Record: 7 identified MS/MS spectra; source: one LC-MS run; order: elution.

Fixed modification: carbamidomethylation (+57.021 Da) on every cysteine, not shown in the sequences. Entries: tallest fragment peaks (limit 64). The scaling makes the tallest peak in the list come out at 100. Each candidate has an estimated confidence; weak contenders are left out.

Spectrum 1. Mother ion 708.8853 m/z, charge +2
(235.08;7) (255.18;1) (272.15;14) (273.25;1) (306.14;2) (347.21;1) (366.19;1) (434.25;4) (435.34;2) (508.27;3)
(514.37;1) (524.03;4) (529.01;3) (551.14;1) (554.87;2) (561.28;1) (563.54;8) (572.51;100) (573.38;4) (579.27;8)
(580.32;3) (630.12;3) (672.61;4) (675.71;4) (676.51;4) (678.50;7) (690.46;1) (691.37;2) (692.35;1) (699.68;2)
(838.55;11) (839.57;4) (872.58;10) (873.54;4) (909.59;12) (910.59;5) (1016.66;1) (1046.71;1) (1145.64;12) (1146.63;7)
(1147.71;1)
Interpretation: SADPHAKPVIEPR
Certainty: 99%
Theoretical neutral mass: 1415.7521 Da
Neutral mass: 1415.756 Da
Explained peaks:
(235.08;7)(unknown) (255.18;1)(unknown) (272.15;14)(y2) (273.25;1)(unknown) (306.14;2)(unknown) (347.21;1)(unknown) (366.19;1)(unknown) (434.25;4)(unknown) (435.34;2)(unknown) (508.27;3)(b5)
(514.37;1)(y4) (524.03;4)(y9 2+) (529.01;3)(unknown) (551.14;1)(unknown) (554.87;2)(unknown) (561.28;1)(b6-H2O) (563.54;8)(y10-H2O 2+) (572.51;100)(y10 2+) (573.38;4)(unknown) (579.27;8)(b6)
(580.32;3)(b6 isotope) (630.12;3)(y11 2+) (672.61;4)(unknown) (675.71;4)(unknown) (676.51;4)(unknown) (678.50;7)(unknown) (690.46;1)(unknown) (691.37;2)(unknown) (692.35;1)(unknown) (699.68;2)(unknown)
(838.55;11)(y7) (839.57;4)(y7 isotope) (872.58;10)(unknown) (873.54;4)(unknown) (909.59;12)(y8) (910.59;5)(y8 isotope) (1016.66;1)(b10) (1046.71;1)(unknown) (1145.64;12)(b11) (1146.63;7)(b11 isotope)
(1147.71;1)(unknown)

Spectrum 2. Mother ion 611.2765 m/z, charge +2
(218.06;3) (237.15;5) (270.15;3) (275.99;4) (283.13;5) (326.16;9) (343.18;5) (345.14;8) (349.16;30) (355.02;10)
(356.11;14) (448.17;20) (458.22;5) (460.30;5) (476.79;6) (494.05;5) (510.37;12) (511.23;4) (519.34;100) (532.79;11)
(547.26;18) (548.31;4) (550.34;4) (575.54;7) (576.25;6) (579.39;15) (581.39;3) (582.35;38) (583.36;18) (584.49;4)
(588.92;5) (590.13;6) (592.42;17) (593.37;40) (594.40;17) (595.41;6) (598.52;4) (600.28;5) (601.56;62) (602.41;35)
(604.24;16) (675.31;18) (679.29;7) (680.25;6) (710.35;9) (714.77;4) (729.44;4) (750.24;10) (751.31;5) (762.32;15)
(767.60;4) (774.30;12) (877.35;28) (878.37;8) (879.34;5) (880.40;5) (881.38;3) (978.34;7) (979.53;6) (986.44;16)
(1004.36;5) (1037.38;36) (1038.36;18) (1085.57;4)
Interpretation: AICDSAGVDDAK
Certainty: 99%
Theoretical neutral mass: 1220.5343 Da
Neutral mass: 1220.538 Da
Explained peaks:
(218.06;3)(y2) (237.15;5)(unknown) (270.15;3)(unknown) (275.99;4)(unknown) (283.13;5)(unknown) (326.16;9)(unknown) (343.18;5)(unknown) (345.14;8)(b3) (349.16;30)(unknown) (355.02;10)(unknown)
(356.11;14)(unknown) (448.17;20)(y4) (458.22;5)(unknown) (460.30;5)(b4) (476.79;6)(unknown) (494.05;5)(unknown) (510.37;12)(y10-H2O 2+) (511.23;4)(unknown) (519.34;100)(y10 2+) (532.79;11)(unknown)
(547.26;18)(y5 or b5) (548.31;4)(unknown) (550.34;4)(unknown) (575.54;7)(unknown) (576.25;6)(unknown) (579.39;15)(unknown) (581.39;3)(unknown) (582.35;38)(unknown) (583.36;18)(unknown) (584.49;4)(unknown)
(588.92;5)(unknown) (590.13;6)(unknown) (592.42;17)(unknown) (593.37;40)(unknown) (594.40;17)(unknown) (595.41;6)(unknown) (598.52;4)(unknown) (600.28;5)(b6-H2O) (601.56;62)(unknown) (602.41;35)(unknown)
(604.24;16)(y6) (675.31;18)(y7) (679.29;7)(unknown) (680.25;6)(unknown) (710.35;9)(unknown) (714.77;4)(unknown) (729.44;4)(unknown) (750.24;10)(unknown) (751.31;5)(unknown) (762.32;15)(y8)
(767.60;4)(unknown) (774.30;12)(b8) (877.35;28)(y9) (878.37;8)(y9 isotope) (879.34;5)(unknown) (880.40;5)(unknown) (881.38;3)(unknown) (978.34;7)(unknown) (979.53;6)(unknown) (986.44;16)(b10-H2O)
(1004.36;5)(b10) (1037.38;36)(y10) (1038.36;18)(y10 isotope) (1085.57;4)(unknown)

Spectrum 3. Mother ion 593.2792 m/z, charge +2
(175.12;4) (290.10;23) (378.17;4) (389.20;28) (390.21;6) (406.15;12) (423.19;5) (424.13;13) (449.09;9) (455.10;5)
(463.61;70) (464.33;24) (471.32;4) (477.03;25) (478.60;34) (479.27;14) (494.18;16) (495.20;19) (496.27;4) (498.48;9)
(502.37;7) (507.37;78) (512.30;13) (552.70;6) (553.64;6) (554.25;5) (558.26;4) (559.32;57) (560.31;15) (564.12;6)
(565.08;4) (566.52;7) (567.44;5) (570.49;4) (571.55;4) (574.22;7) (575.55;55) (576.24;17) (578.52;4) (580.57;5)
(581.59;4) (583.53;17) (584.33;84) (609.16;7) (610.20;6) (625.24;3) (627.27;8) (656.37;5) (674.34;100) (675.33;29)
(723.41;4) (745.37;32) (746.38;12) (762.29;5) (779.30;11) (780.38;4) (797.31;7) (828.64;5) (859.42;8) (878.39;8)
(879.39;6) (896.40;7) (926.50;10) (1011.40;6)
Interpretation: GDGPNADGLVDR
Certainty: 99%
Theoretical neutral mass: 1184.5422 Da
Neutral mass: 1184.544 Da
Explained peaks:
(175.12;4)(y1) (290.10;23)(y2) (378.17;4)(unknown) (389.20;28)(y3) (390.21;6)(y3 isotope) (406.15;12)(unknown) (423.19;5)(b5-H2O) (424.13;13)(b5-NH3) (449.09;9)(unknown) (455.10;5)(unknown)
(463.61;70)(unknown) (464.33;24)(unknown) (471.32;4)(unknown) (477.03;25)(unknown) (478.60;34)(y9 2+) (479.27;14)(unknown) (494.18;16)(b6-H2O) (495.20;19)(b6-NH3) (496.27;4)(b6-NH3 isotope) (498.48;9)(y10-H2O 2+)
(502.37;7)(y4) (507.37;78)(y10 2+) (512.30;13)(b6) (552.70;6)(unknown) (553.64;6)(unknown) (554.25;5)(unknown) (558.26;4)(unknown) (559.32;57)(y5) (560.31;15)(y5 isotope) (564.12;6)(unknown)
(565.08;4)(unknown) (566.52;7)(unknown) (567.44;5)(unknown) (570.49;4)(unknown) (571.55;4)(unknown) (574.22;7)(unknown) (575.55;55)(unknown) (576.24;17)(unknown) (578.52;4)(unknown) (580.57;5)(unknown)
(581.59;4)(unknown) (583.53;17)(unknown) (584.33;84)(precursor-H2O 2+) (609.16;7)(b7-H2O) (610.20;6)(unknown) (625.24;3)(unknown) (627.27;8)(b7) (656.37;5)(y6-H2O) (674.34;100)(y6) (675.33;29)(y6 isotope)
(723.41;4)(unknown) (745.37;32)(y7) (746.38;12)(y7 isotope) (762.29;5)(unknown) (779.30;11)(b9-H2O) (780.38;4)(unknown) (797.31;7)(b9) (828.64;5)(unknown) (859.42;8)(y8) (878.39;8)(b10-H2O)
(879.39;6)(unknown) (896.40;7)(b10) (926.50;10)(unknown) (1011.40;6)(b11)

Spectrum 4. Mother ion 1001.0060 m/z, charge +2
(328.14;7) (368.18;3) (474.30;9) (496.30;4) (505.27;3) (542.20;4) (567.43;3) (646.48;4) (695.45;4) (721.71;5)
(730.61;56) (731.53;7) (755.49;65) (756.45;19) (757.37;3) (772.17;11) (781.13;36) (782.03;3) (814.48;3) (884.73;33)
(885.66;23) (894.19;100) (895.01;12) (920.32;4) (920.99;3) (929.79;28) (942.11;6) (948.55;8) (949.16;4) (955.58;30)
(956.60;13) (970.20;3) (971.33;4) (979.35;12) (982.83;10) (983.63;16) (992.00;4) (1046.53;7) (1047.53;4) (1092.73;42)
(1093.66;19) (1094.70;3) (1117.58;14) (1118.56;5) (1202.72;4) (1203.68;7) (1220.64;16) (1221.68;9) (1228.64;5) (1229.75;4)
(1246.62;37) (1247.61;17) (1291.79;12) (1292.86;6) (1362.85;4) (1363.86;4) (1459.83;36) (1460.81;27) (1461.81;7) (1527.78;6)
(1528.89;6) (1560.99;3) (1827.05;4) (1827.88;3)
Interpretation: [+42.0106]-TAPETPAAQHAEPAIAVER
Certainty: 99%
Theoretical neutral mass: 1999.9963 Da
Neutral mass: 1999.997 Da
Explained peaks:
(328.14;7)(unknown) (368.18;3)(unknown) (474.30;9)(y4) (496.30;4)(unknown) (505.27;3)(unknown) (542.20;4)(b5) (567.43;3)(unknown) (646.48;4)(y12 2+) (695.45;4)(unknown) (721.71;5)(unknown)
(730.61;56)(y14 2+) (731.53;7)(unknown) (755.49;65)(y7) (756.45;19)(y7 isotope) (757.37;3)(unknown) (772.17;11)(y15-H2O 2+) (781.13;36)(y15 2+) (782.03;3)(unknown) (814.48;3)(unknown) (884.73;33)(y8)
(885.66;23)(y8 isotope) (894.19;100)(y17 2+) (895.01;12)(unknown) (920.32;4)(unknown) (920.99;3)(unknown) (929.79;28)(y18 2+) (942.11;6)(unknown) (948.55;8)(unknown) (949.16;4)(unknown) (955.58;30)(y9)
(956.60;13)(y9 isotope) (970.20;3)(unknown) (971.33;4)(unknown) (979.35;12)(unknown) (982.83;10)(unknown) (983.63;16)(unknown) (992.00;4)(precursor-H2O 2+) (1046.53;7)(b10) (1047.53;4)(b10 isotope) (1092.73;42)(y10)
(1093.66;19)(y10 isotope) (1094.70;3)(unknown) (1117.58;14)(b11) (1118.56;5)(b11 isotope) (1202.72;4)(y11-H2O) (1203.68;7)(y11-NH3) (1220.64;16)(y11) (1221.68;9)(y11 isotope) (1228.64;5)(b12-H2O) (1229.75;4)(b12-H2O isotope)
(1246.62;37)(b12) (1247.61;17)(b12 isotope) (1291.79;12)(y12) (1292.86;6)(y12 isotope) (1362.85;4)(y13) (1363.86;4)(y13 isotope) (1459.83;36)(y14) (1460.81;27)(y14 isotope) (1461.81;7)(unknown) (1527.78;6)(b15)
(1528.89;6)(b15 isotope) (1560.99;3)(y15) (1827.05;4)(b18) (1827.88;3)(b18 isotope)

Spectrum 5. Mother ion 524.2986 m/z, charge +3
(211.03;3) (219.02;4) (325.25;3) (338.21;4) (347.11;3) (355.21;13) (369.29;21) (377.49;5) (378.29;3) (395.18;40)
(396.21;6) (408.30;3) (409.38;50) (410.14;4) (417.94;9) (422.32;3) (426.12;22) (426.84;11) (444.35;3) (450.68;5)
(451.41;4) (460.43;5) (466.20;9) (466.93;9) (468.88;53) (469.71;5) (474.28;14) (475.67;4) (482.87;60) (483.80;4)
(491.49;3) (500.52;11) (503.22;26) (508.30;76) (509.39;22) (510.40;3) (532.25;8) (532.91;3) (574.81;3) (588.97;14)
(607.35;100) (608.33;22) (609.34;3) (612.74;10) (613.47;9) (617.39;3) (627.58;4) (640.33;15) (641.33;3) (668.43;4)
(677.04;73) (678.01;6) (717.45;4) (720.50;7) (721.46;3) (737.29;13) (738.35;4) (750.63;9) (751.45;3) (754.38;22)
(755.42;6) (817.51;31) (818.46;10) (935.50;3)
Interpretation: AM[+15.9949]KPPVNPLVIGYR
Certainty: 99%
Theoretical neutral mass: 1569.8701 Da
Neutral mass: 1569.874 Da
Explained peaks:
(211.03;3)(unknown) (219.02;4)(b2) (325.25;3)(unknown) (338.21;4)(y2) (347.11;3)(b3) (355.21;13)(unknown) (369.29;21)(unknown) (377.49;5)(unknown) (378.29;3)(unknown) (395.18;40)(y3)
(396.21;6)(y3 isotope) (408.30;3)(unknown) (409.38;50)(y7 2+) (410.14;4)(unknown) (417.94;9)(unknown) (422.32;3)(unknown) (426.12;22)(b8 2+ or b4-H2O) (426.84;11)(unknown) (444.35;3)(b4) (450.68;5)(unknown)
(451.41;4)(unknown) (460.43;5)(unknown) (466.20;9)(y8 2+) (466.93;9)(unknown) (468.88;53)(unknown) (469.71;5)(unknown) (474.28;14)(unknown) (475.67;4)(unknown) (482.87;60)(b9 2+) (483.80;4)(unknown)
(491.49;3)(unknown) (500.52;11)(unknown) (503.22;26)(unknown) (508.30;76)(y4) (509.39;22)(y4 isotope) (510.40;3)(unknown) (532.25;8)(b10 2+) (532.91;3)(unknown) (574.81;3)(unknown) (588.97;14)(b11 2+)
(607.35;100)(y5) (608.33;22)(y5 isotope) (609.34;3)(unknown) (612.74;10)(y11 2+) (613.47;9)(unknown) (617.39;3)(b12 2+) (627.58;4)(unknown) (640.33;15)(b6) (641.33;3)(b6 isotope) (668.43;4)(unknown)
(677.04;73)(y12 2+) (678.01;6)(unknown) (717.45;4)(unknown) (720.50;7)(y6) (721.46;3)(y6 isotope) (737.29;13)(unknown) (738.35;4)(unknown) (750.63;9)(y13 2+) (751.45;3)(unknown) (754.38;22)(b7)
(755.42;6)(b7 isotope) (817.51;31)(y7) (818.46;10)(y7 isotope) (935.50;3)(unknown)

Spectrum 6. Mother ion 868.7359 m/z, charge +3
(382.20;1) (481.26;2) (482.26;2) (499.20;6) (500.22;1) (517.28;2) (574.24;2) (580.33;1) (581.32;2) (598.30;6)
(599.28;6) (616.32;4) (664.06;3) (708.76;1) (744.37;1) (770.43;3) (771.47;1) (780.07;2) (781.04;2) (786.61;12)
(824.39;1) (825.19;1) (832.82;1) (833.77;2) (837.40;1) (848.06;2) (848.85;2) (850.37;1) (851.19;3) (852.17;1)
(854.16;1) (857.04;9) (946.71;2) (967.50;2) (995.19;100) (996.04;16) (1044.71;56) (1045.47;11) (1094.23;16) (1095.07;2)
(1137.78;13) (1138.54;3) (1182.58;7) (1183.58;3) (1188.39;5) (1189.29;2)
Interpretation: DNTSVVPGLYAAGECACVSVHGANR
Certainty: 90%
Theoretical neutral mass: 2603.1857 Da
Neutral mass: 2603.186 Da
Explained peaks:
(382.20;1)(unknown) (481.26;2)(unknown) (482.26;2)(unknown) (499.20;6)(b5-H2O) (500.22;1)(b5-H2O isotope) (517.28;2)(unknown) (574.24;2)(unknown) (580.33;1)(unknown) (581.32;2)(unknown) (598.30;6)(b6-H2O)
(599.28;6)(b6-NH3) (616.32;4)(b6) (664.06;3)(unknown) (708.76;1)(unknown) (744.37;1)(unknown) (770.43;3)(b8) (771.47;1)(b8 isotope) (780.07;2)(y15 2+) (781.04;2)(unknown) (786.61;12)(y23-H2O 3+)
(824.39;1)(unknown) (825.19;1)(unknown) (832.82;1)(unknown) (833.77;2)(unknown) (837.40;1)(unknown) (848.06;2)(unknown) (848.85;2)(unknown) (850.37;1)(unknown) (851.19;3)(unknown) (852.17;1)(unknown)
(854.16;1)(unknown) (857.04;9)(unknown) (946.71;2)(unknown) (967.50;2)(unknown) (995.19;100)(y19 2+) (996.04;16)(unknown) (1044.71;56)(y20 2+) (1045.47;11)(unknown) (1094.23;16)(y21 2+) (1095.07;2)(unknown)
(1137.78;13)(y22 2+) (1138.54;3)(unknown) (1182.58;7)(unknown) (1183.58;3)(unknown) (1188.39;5)(unknown) (1189.29;2)(unknown)

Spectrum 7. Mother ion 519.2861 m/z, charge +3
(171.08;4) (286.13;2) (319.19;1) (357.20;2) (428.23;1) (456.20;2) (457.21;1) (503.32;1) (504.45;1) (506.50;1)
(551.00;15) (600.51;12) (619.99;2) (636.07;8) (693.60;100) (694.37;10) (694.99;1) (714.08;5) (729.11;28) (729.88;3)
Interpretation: VADAVAELLIDRDR
Certainty: 90%
Theoretical neutral mass: 1554.8366 Da
Neutral mass: 1554.836 Da
Explained peaks:
(171.08;4)(b2) (286.13;2)(b3) (319.19;1)(unknown) (357.20;2)(b4) (428.23;1)(unknown) (456.20;2)(b5) (457.21;1)(unknown) (503.32;1)(unknown) (504.45;1)(unknown) (506.50;1)(unknown)
(551.00;15)(y9 2+) (600.51;12)(y10 2+) (619.99;2)(unknown) (636.07;8)(y11 2+) (693.60;100)(y12 2+) (694.37;10)(unknown) (694.99;1)(unknown) (714.08;5)(unknown) (729.11;28)(y13 2+) (729.88;3)(unknown)

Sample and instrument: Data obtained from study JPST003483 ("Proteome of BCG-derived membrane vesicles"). Source organism: Mycobacterium tuberculosis variant bovis BCG. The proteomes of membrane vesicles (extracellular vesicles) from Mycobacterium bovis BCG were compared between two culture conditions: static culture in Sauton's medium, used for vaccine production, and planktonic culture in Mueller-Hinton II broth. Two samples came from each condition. Recorded for this sample: strain: BCG; material: membrane vesicles; extract: SDS-PAGE in-gel tryptic digest. Digestion was done with trypsin. Instrument = LTQ Orbitrap Velos Pro. Fragments were measured at unit resolution, so match them within 0.5 m/z.